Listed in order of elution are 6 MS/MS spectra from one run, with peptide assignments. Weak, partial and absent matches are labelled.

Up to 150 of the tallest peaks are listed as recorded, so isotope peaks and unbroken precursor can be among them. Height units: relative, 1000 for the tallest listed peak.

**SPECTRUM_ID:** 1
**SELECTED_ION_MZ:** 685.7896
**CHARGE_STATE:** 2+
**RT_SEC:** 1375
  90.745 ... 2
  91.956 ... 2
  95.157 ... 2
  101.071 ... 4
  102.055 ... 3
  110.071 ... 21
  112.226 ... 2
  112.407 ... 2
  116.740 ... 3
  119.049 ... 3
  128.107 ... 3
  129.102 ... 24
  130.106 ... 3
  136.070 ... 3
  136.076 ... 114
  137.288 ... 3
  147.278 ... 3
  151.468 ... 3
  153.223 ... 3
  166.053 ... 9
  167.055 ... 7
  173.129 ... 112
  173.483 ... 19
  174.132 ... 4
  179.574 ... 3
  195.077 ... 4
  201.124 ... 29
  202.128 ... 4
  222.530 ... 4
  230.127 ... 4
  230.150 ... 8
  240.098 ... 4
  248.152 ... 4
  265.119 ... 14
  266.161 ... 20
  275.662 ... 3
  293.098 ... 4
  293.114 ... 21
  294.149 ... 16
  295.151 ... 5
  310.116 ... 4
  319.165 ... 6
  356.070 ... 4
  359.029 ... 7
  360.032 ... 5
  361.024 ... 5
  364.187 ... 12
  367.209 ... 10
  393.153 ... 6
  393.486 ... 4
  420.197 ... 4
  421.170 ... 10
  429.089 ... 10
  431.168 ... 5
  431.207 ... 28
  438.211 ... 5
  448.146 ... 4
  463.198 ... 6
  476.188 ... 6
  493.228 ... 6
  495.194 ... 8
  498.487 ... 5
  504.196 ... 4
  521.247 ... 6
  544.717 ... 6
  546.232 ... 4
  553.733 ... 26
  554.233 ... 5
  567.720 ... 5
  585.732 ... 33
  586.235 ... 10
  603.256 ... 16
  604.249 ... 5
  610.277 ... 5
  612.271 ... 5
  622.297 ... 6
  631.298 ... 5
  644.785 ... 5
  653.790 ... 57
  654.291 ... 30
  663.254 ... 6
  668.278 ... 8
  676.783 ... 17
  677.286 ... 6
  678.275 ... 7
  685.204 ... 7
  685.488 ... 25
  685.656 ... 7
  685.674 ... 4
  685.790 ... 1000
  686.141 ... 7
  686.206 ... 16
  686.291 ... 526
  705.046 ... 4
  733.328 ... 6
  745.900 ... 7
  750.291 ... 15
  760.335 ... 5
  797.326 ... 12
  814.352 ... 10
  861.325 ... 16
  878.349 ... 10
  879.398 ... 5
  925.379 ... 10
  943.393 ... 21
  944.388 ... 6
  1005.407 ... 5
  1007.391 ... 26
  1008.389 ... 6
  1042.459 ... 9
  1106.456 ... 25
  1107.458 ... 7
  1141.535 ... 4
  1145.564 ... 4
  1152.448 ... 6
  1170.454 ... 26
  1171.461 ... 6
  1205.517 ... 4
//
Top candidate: no confident match
Observed mass: 1369.565 Da

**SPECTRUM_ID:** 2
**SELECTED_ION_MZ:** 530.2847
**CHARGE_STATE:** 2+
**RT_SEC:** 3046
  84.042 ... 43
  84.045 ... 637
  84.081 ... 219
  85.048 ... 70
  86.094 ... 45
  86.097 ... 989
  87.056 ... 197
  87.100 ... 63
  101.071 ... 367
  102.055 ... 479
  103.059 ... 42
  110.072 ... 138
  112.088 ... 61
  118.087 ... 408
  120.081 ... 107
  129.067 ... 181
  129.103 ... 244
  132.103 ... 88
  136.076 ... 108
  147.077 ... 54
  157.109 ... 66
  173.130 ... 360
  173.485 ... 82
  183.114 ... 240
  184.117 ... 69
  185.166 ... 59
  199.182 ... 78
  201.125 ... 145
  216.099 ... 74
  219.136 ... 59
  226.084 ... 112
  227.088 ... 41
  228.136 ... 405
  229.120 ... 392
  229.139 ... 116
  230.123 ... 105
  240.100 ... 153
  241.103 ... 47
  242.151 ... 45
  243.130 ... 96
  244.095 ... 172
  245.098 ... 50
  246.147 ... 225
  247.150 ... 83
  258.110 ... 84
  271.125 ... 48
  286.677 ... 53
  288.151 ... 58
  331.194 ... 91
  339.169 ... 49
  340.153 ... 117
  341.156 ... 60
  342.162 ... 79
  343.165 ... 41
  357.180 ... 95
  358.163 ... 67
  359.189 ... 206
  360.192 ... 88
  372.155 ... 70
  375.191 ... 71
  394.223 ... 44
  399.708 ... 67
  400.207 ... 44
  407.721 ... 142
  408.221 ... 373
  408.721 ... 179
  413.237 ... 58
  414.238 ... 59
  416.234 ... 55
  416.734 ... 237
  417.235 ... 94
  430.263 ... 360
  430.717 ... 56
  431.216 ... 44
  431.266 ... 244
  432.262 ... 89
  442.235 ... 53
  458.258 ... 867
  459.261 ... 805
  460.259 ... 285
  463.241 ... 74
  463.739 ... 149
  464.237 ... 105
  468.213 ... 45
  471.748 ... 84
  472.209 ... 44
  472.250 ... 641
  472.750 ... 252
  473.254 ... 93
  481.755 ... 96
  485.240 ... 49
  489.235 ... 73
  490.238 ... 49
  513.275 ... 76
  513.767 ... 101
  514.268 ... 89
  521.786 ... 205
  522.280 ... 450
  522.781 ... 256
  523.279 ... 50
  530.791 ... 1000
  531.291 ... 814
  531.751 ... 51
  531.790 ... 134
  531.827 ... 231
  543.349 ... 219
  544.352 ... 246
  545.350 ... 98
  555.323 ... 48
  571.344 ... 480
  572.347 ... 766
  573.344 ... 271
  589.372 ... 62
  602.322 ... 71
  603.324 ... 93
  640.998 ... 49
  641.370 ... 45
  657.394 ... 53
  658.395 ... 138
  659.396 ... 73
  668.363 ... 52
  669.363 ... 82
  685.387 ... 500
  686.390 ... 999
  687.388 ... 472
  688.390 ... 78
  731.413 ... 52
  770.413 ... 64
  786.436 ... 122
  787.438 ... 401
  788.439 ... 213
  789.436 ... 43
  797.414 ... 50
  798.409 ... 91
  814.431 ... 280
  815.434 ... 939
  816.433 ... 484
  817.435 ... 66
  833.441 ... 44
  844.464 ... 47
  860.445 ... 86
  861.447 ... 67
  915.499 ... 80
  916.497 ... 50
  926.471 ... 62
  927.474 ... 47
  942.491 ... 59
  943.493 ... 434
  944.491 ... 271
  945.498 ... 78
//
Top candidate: RMAVLNEQV (high)
Calculated mass: 1058.5543 Da
Intensity explained: 33%
Organism: Homo sapiens
Observed mass: 1058.555 Da
Annotation:
m/z 84.045: E-H2O immonium
m/z 85.048: E-H2O immonium iso1
m/z 86.097: L/I immonium
m/z 87.056: N immonium
m/z 87.100: L/I immonium iso1
m/z 101.071: Q immonium
m/z 102.055: E immonium
m/z 103.059: E immonium iso1
m/z 112.088: R-NH3 immonium
m/z 118.087: y(1)
m/z 228.136: y(2)-H2O
m/z 229.120: y(2)-NH3
m/z 229.139: y(2)-H2O iso1
m/z 230.123: y(2)-NH3 iso1
m/z 246.147: y(2)
m/z 247.150: y(2) iso1
m/z 271.125: b(2)-NH3
m/z 288.151: b(2)
m/z 331.194: a(3)
m/z 342.162: b(3)-NH3
m/z 343.165: b(3)-NH3 iso1
m/z 357.180: y(3)-H2O
m/z 358.163: y(3)-NH3
m/z 359.189: b(3)
m/z 360.192: b(3) iso1
m/z 372.155: int NEQ
m/z 375.191: y(3)
m/z 407.721: b(7) 2+
m/z 430.263: a(4)
m/z 458.258: b(4)
m/z 463.241: b(8)-NH3 2+
m/z 471.748: b(8) 2+
m/z 472.209: y(4)-NH3
m/z 485.240: int LNEQ
m/z 489.235: y(4)
m/z 490.238: y(4) iso1
m/z 543.349: a(5)
m/z 571.344: b(5)
m/z 602.322: y(5)
m/z 657.394: a(6)
m/z 668.363: b(6)-NH3
m/z 685.387: b(6)
m/z 786.436: a(7)
m/z 814.431: b(7)
m/z 942.491: b(8)

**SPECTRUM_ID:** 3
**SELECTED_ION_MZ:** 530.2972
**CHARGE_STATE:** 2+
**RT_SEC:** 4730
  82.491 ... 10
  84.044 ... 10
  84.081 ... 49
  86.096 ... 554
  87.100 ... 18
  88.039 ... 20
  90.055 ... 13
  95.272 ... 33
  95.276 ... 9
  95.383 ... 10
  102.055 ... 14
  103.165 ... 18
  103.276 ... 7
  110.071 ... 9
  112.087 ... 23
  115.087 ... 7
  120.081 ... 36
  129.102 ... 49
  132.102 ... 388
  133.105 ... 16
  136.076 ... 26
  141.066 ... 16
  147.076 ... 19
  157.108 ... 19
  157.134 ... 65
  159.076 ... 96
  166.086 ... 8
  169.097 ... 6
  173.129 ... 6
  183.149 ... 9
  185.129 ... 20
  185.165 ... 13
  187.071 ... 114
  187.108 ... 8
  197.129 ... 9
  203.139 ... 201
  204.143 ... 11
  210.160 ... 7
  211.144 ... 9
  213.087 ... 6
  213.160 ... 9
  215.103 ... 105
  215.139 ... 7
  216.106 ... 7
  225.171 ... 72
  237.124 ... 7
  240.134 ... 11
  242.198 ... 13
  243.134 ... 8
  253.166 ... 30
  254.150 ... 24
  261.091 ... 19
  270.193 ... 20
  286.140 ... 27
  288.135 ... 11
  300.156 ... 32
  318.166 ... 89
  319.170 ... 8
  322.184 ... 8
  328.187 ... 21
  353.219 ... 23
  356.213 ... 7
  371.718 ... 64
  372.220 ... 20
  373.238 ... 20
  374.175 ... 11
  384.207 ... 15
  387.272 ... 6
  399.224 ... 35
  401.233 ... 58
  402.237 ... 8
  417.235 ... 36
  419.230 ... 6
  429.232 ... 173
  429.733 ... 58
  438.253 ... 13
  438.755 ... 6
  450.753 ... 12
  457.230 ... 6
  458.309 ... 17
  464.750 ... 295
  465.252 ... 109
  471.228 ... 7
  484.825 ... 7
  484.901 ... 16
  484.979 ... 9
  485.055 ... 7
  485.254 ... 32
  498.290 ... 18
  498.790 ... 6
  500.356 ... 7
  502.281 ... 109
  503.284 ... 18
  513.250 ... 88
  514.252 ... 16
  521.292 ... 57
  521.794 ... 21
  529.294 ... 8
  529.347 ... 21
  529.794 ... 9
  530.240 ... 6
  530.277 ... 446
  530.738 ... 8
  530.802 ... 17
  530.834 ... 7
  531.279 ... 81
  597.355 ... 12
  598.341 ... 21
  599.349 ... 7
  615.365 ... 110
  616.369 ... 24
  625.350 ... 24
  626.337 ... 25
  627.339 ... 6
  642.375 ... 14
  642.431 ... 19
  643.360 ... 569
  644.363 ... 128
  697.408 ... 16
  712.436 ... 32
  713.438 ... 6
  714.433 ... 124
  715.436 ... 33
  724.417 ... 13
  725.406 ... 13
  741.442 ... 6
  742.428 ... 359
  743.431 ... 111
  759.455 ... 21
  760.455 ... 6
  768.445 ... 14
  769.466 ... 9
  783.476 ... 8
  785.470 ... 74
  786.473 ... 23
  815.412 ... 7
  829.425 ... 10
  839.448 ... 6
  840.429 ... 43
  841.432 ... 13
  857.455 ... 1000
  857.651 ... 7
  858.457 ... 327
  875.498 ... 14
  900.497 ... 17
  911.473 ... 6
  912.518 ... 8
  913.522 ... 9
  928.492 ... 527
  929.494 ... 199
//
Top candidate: RIMEIVDAI (high)
Calculated mass: 1058.5794 Da
Intensity explained: 78%
Organism: Homo sapiens
Observed mass: 1058.580 Da
Annotation:
m/z 84.044: E-H2O immonium
m/z 86.096: L/I immonium
m/z 87.100: L/I immonium iso1
m/z 88.039: D immonium
m/z 102.055: E immonium
m/z 112.087: R-NH3 immonium
m/z 132.102: y(1)
m/z 133.105: y(1) iso1
m/z 159.076: int DA-CO
m/z 185.129: y(2)-H2O
m/z 185.165: int IV-CO
m/z 187.071: int DA
m/z 187.108: int VD-CO
m/z 203.139: y(2)
m/z 204.143: y(2) iso1
m/z 213.160: int IV
m/z 215.103: int VD
m/z 215.139: int EI-CO
m/z 216.106: int VD iso1
m/z 242.198: a(2)
m/z 243.134: int EI
m/z 253.166: b(2)-NH3
m/z 261.091: int ME
m/z 270.193: b(2)
m/z 286.140: int VDA
m/z 300.156: y(3)-H2O
m/z 318.166: y(3)
m/z 319.170: y(3) iso1
m/z 322.184: b(5) 2+
m/z 328.187: int IVD
m/z 371.718: b(6) 2+
m/z 372.220: b(6) 2+ iso1
m/z 373.238: a(3)
m/z 374.175: int IME
m/z 384.207: b(3)-NH3
m/z 399.224: y(4)-H2O
m/z 401.233: b(3)
m/z 402.237: b(3) iso1
m/z 417.235: y(4)
m/z 429.232: b(7) 2+
m/z 429.733: b(7) 2+ iso1
m/z 457.230: int EIVD
m/z 464.750: b(8) 2+
m/z 465.252: b(8) 2+ iso1
m/z 513.250: b(4)-NH3
m/z 514.252: b(4)-NH3 iso1
m/z 521.292: parent-H2O 2+
m/z 521.794: parent-H2O 2+ iso1
m/z 615.365: a(5)
m/z 616.369: a(5) iso1
m/z 625.350: b(5)-H2O
m/z 626.337: b(5)-NH3
m/z 627.339: b(5)-NH3 iso1
m/z 643.360: b(5)
m/z 644.363: b(5) iso1
m/z 714.433: a(6)
m/z 715.436: a(6) iso1
m/z 724.417: b(6)-H2O
m/z 725.406: b(6)-NH3
m/z 742.428: b(6)
m/z 743.431: b(6) iso1
m/z 839.448: b(7)-H2O
m/z 840.429: b(7)-NH3
m/z 841.432: b(7)-NH3 iso1
m/z 857.455: b(7)
m/z 858.457: b(7) iso1
m/z 900.497: a(8)
m/z 911.473: b(8)-NH3
m/z 928.492: b(8)
m/z 929.494: b(8) iso1

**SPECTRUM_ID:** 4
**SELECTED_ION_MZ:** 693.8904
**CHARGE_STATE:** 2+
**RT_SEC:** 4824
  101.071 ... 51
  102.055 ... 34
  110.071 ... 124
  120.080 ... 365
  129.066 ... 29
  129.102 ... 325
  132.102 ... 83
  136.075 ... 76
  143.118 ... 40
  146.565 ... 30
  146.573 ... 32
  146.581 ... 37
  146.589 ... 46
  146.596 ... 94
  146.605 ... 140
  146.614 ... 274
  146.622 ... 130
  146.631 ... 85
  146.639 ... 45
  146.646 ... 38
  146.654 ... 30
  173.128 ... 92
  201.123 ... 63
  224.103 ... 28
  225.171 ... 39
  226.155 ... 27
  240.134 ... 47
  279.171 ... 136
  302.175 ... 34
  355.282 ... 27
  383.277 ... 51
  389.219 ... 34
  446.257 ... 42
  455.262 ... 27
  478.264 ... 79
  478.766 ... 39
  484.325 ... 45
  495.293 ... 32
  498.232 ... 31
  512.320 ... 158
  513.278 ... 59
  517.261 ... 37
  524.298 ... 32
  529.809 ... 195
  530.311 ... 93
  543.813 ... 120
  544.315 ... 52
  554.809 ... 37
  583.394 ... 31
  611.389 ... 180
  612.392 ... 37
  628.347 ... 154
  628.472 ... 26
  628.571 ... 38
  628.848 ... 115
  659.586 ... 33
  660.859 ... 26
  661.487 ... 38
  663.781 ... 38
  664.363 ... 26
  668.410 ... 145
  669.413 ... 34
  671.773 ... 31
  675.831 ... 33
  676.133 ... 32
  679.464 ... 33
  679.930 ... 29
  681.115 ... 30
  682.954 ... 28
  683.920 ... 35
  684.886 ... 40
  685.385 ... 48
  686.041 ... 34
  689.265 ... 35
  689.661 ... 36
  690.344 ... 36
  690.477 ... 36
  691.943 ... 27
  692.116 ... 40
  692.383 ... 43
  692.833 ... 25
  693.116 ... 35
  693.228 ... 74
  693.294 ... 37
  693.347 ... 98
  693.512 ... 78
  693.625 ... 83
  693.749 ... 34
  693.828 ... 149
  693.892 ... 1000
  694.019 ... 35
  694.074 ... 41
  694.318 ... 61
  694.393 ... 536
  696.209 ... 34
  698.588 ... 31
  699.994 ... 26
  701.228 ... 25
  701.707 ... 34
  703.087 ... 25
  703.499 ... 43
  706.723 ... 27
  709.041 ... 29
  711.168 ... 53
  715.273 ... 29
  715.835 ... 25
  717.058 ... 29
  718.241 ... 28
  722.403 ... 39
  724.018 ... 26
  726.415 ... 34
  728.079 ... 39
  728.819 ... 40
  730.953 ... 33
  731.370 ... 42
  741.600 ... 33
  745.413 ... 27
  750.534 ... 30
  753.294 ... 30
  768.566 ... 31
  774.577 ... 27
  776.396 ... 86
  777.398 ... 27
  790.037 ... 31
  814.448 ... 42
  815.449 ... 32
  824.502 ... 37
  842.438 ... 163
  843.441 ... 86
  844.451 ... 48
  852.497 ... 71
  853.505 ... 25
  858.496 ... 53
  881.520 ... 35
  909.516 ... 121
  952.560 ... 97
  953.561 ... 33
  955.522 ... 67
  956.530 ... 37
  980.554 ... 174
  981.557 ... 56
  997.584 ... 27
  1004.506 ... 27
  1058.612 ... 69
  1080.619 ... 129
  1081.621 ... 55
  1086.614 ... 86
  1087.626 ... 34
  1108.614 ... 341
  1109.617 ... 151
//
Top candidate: RLIEVGPSGAQFL (high)
Calculated mass: 1385.7667 Da
Intensity explained: 42%
Organism: Homo sapiens
Observed mass: 1385.766 Da
Annotation:
m/z 101.071: Q immonium
m/z 102.055: E immonium
m/z 120.080: F immonium
m/z 132.102: y(1)
m/z 279.171: y(2)
m/z 355.282: a(3)
m/z 383.277: b(3)
m/z 389.219: y(3)-H2O
m/z 446.257: b(9)-H2O 2+
m/z 455.262: b(9) 2+
m/z 478.264: y(4)
m/z 484.325: a(4)
m/z 495.293: b(4)-NH3
m/z 512.320: b(4)
m/z 554.809: b(11) 2+
m/z 583.394: a(5)
m/z 611.389: b(5)
m/z 612.392: b(5) iso1
m/z 628.347: b(12) 2+
m/z 628.848: b(12) 2+ iso1
m/z 668.410: b(6)
m/z 669.413: b(6) iso1
m/z 684.886: parent-H2O 2+
m/z 685.385: parent-NH3 2+
m/z 693.892: parent 2+
m/z 776.396: y(8)
m/z 777.398: y(8) iso1
m/z 824.502: a(8)
m/z 852.497: b(8)
m/z 853.505: b(8) iso1
m/z 881.520: a(9)
m/z 909.516: b(9)
m/z 952.560: a(10)
m/z 953.561: a(10) iso1
m/z 980.554: b(10)
m/z 981.557: b(10) iso1
m/z 1004.506: y(10)
m/z 1080.619: a(11)
m/z 1081.621: a(11) iso1
m/z 1108.614: b(11)
m/z 1109.617: b(11) iso1

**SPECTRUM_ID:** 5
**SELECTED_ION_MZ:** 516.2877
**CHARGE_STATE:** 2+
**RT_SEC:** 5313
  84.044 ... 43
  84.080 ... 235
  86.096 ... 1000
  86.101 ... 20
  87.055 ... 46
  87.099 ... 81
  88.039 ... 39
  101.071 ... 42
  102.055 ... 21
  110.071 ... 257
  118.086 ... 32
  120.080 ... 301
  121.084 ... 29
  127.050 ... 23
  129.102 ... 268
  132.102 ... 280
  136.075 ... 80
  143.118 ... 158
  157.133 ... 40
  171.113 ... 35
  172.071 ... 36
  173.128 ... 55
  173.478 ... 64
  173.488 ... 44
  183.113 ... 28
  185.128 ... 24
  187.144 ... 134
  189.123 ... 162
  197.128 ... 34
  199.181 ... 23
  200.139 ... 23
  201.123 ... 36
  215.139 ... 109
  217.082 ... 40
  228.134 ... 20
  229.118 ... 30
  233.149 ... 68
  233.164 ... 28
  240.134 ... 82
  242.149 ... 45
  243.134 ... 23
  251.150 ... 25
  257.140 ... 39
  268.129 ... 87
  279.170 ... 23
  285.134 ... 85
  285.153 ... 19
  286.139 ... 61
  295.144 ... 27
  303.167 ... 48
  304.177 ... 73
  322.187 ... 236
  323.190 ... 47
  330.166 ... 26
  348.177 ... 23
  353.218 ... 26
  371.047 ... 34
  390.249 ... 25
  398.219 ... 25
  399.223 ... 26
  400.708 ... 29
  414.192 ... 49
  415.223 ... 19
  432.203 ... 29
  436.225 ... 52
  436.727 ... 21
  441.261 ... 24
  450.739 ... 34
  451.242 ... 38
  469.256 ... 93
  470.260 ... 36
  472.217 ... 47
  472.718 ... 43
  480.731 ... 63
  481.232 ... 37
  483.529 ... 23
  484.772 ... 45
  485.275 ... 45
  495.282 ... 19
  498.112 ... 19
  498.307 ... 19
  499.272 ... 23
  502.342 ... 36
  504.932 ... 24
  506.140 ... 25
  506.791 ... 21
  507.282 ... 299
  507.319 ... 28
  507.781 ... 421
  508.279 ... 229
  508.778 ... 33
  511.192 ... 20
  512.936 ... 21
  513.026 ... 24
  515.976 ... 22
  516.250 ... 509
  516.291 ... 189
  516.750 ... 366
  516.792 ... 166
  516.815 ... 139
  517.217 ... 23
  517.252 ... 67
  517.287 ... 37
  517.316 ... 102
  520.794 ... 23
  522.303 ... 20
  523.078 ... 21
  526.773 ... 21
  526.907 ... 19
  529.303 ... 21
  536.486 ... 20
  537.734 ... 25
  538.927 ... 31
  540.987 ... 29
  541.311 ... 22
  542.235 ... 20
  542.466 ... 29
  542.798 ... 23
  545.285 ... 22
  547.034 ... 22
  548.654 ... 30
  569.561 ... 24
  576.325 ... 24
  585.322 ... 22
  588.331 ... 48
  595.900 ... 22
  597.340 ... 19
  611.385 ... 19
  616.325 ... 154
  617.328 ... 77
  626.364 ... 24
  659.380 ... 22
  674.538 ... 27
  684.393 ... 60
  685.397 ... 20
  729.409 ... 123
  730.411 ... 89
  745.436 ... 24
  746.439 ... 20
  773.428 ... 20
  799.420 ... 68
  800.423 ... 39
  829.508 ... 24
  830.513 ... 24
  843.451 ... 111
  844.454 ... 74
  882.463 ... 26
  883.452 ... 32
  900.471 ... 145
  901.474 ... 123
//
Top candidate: ALHFFINGI (fairly high)
Calculated mass: 1030.5600 Da
Intensity explained: 46%
Organism: Homo sapiens
Observed mass: 1030.561 Da
Annotation:
m/z 86.096: L/I immonium
m/z 87.055: N immonium
m/z 87.099: L/I immonium iso1
m/z 110.071: H immonium
m/z 120.080: F immonium
m/z 121.084: F immonium iso1
m/z 132.102: y(1)
m/z 157.133: a(2)
m/z 171.113: y(2)-H2O
m/z 172.071: int NG
m/z 185.128: b(2)
m/z 189.123: y(2)
m/z 200.139: int IN-CO
m/z 228.134: int IN
m/z 251.150: int LH
m/z 257.140: int HF-CO
m/z 285.134: int HF
m/z 285.153: y(3)-H2O
m/z 295.144: int FF
m/z 303.167: y(3)
m/z 304.177: b(3)-H2O
m/z 322.187: b(3)
m/z 323.190: b(3) iso1
m/z 398.219: int LHF
m/z 399.223: y(4)-NH3
m/z 432.203: int HFF
m/z 441.261: a(4)
m/z 450.739: b(8) 2+
m/z 451.242: b(4)-H2O
m/z 469.256: b(4)
m/z 470.260: b(4) iso1
m/z 507.282: parent-H2O 2+
m/z 516.291: parent 2+
m/z 516.792: parent 2+ iso1
m/z 545.285: int LHFF
m/z 588.331: a(5)
m/z 616.325: b(5)
m/z 617.328: b(5) iso1
m/z 729.409: b(6)
m/z 730.411: b(6) iso1
m/z 843.451: b(7)
m/z 844.454: b(7) iso1
m/z 882.463: b(8)-H2O
m/z 883.452: b(8)-NH3
m/z 900.471: b(8)
m/z 901.474: b(8) iso1

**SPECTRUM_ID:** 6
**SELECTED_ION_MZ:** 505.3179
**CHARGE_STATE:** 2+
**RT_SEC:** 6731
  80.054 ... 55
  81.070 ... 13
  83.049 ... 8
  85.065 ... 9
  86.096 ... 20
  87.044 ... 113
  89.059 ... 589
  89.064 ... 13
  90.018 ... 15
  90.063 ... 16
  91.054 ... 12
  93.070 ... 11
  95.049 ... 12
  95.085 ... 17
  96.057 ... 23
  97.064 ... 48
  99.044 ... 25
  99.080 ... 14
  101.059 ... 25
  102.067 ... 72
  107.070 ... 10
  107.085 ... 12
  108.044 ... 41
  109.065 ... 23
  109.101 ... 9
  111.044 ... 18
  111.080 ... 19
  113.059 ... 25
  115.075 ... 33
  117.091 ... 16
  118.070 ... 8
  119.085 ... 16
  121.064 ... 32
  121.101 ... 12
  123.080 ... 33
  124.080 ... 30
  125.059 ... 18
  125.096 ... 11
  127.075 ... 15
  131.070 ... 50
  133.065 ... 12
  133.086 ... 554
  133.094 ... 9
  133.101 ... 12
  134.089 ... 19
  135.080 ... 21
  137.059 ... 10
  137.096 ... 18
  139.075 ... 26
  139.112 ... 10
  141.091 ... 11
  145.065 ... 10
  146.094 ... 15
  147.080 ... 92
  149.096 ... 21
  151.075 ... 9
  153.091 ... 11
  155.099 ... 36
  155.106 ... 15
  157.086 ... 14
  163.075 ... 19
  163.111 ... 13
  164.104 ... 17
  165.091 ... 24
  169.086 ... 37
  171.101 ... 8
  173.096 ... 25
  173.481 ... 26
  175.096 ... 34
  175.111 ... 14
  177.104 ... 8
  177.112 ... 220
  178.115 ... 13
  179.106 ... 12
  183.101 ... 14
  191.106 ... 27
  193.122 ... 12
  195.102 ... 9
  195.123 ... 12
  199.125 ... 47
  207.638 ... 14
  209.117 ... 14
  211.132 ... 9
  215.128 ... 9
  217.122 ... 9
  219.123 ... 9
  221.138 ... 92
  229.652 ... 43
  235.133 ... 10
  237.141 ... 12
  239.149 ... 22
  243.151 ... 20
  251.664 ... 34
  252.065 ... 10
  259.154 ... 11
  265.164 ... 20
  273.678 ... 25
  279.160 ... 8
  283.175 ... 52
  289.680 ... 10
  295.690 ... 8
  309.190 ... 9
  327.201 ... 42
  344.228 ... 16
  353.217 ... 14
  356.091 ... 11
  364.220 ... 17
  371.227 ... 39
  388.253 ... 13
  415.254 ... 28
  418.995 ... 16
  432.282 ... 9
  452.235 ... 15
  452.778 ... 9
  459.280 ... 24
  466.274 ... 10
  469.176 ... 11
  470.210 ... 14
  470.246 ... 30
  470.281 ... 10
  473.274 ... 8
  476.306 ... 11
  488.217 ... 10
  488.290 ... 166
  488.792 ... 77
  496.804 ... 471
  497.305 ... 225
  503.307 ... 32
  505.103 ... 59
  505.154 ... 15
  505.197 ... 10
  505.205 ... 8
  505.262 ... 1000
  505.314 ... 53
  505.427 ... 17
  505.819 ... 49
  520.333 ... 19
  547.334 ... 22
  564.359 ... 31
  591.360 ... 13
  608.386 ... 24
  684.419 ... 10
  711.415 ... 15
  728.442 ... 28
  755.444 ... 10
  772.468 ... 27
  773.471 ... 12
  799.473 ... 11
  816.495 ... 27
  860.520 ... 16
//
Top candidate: no reliable match
Observed mass: 1008.621 Da

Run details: Organism(s): Homo sapiens. Sample conditions: run type: fraction series; strain: SK-N-MC expressing HLA-A*02:01; material: cells; health: Ewing sarcoma; treatment: interferon gamma; dose: 100 IU/mL; time: 24 h; extract: HLA class I peptides (bb7.2 immunoprecipitation); fraction: 7. Peptides analyzed as is, no protease digest. Instrument: Orbitrap Fusion; fragmentation: HCD.